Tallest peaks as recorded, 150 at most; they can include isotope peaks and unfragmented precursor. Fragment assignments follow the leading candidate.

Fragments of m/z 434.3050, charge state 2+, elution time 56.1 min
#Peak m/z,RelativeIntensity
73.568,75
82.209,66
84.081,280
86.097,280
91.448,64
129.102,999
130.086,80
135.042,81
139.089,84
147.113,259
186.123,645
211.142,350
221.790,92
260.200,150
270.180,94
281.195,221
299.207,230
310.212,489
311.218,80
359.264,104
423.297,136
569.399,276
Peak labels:
  84.081 imm. K-NH3
  86.097 imm. L/I
  129.102 y1-H2O
  130.086 y1-NH3
  147.113 y1
  186.123 b2
  211.142 internal IP
  281.195 b3-H2O
  299.207 b3
  310.212 internal PLV
  311.218 internal PLV+i
  359.264 y3
  423.297 internal IPLV
  569.399 y5
Best match: GKIPLVIK, 0.98
Modifications: none | Error: +0.1 ppm | Bonds covered: 4 of 7 | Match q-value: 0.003 | Protein's organism: Streptococcus pneumoniae | Observed mass: 866.595 Da | Residues the ladder does not order: G1-K2, P4-L5, V6-I7

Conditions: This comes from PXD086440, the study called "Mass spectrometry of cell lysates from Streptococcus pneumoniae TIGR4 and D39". Species in the dataset: Streptococcus pneumoniae TIGR4 and Streptococcus pneumoniae D39. Cleaved with trypsin. Spectra were acquired on Q Exactive HF.